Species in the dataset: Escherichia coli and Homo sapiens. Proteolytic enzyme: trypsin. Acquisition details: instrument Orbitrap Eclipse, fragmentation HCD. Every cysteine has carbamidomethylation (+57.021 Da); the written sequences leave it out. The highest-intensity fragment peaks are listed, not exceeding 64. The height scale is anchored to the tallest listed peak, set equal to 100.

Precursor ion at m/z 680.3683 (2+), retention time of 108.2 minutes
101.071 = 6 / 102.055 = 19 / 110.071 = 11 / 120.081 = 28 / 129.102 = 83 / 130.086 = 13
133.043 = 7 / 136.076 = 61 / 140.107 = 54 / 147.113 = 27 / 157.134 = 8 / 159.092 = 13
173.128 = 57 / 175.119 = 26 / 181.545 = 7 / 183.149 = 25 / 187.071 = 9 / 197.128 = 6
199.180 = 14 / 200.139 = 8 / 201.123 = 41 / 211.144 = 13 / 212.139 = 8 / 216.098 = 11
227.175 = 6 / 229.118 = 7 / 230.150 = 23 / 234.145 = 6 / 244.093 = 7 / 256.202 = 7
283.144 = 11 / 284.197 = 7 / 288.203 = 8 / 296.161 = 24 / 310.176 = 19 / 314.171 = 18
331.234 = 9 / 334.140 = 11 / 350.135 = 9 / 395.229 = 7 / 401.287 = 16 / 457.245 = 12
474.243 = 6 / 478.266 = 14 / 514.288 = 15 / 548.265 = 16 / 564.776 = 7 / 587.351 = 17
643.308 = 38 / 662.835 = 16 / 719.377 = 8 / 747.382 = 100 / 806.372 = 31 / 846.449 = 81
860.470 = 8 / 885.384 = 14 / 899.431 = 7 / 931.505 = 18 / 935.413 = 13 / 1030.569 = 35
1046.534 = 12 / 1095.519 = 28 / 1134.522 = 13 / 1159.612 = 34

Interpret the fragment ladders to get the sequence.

The precursor ion (m/z 680.3683, charge 2+) has a neutral mass of 1358.722 Da.

Take water plus a proton (19.018) as the start and read the y series from the C-terminus:
y1 175.119: +156.101 = R
y2 288.203: +113.084 = L/I
y3 401.287: +113.084 = L/I
y 587.351: +186.064 = a gap that could be W, or A + D, or E + G
y 747.382: +160.031 = C(+57.02)
y 846.449: +99.067 = V
y 1030.569: +184.120 = a gap that could be A + L/I
y 1159.612: +129.043 = E
Interval from the last y ion to the full peptide (MH+): 200.12 = a gap that could be L/I + S, or T + V

b series, N-terminal end first, starting from the mass of a proton (1.007):
b2 201.123: +200.116 = a gap that could be L/I + S, or T + V
b 514.288: +313.165 = a stretch of undetermined residues

That gives <gap 200.116>E<gap 184.120>VC<gap 186.064>LLR; these steps do not settle the rest. Read L as L or I.

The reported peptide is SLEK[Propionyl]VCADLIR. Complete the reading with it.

SL weighs 200.116, for the gap of 200.116.
K[Propionyl] weighs 184.121, for the gap of 184.120.
AD weighs 186.064, for the gap of 186.064.
Total: 1358.723 Da calculated, 1358.722 Da from the precursor.

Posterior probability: 0.90
Interpreted peaks:
747.382 → y6
846.449 → y7
173.128 → a2
201.123 → b2
1030.569 → y8
1159.612 → y9
175.119 → y1
102.055 → immonium E
587.351 → y5
401.287 → y3
514.288 → b4
288.203 → y2
133.043 → immonium C(cam)